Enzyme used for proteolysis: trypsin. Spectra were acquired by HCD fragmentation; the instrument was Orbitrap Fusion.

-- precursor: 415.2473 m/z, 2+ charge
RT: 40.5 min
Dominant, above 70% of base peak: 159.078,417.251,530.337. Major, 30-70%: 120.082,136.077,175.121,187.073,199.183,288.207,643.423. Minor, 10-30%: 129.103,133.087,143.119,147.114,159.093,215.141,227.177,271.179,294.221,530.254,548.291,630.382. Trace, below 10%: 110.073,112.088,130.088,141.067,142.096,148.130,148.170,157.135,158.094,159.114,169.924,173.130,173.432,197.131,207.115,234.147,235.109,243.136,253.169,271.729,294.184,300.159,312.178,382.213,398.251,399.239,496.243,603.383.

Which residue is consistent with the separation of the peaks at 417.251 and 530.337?
The difference is 113.086, which corresponds to leucine or isoleucine (L/I), residue mass 113.084.

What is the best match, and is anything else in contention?
DALIELR (very strong, 99%)

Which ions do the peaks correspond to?
imm. R-NH3	112.088
y1-NH3	158.094
a2	159.078
y1	175.121
b2	187.073
internal-LI-CO	199.183
internal-IE-CO	215.141
internal-LI	227.177
internal-IE	243.136
y2-NH3	271.179
y2	288.207
b3	300.159
y3-H2O	399.239
y3	417.251
y4	530.337
y5	643.423

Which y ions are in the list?
y1, y2, y3, y4 and y5.

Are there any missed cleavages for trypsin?
Count: 0.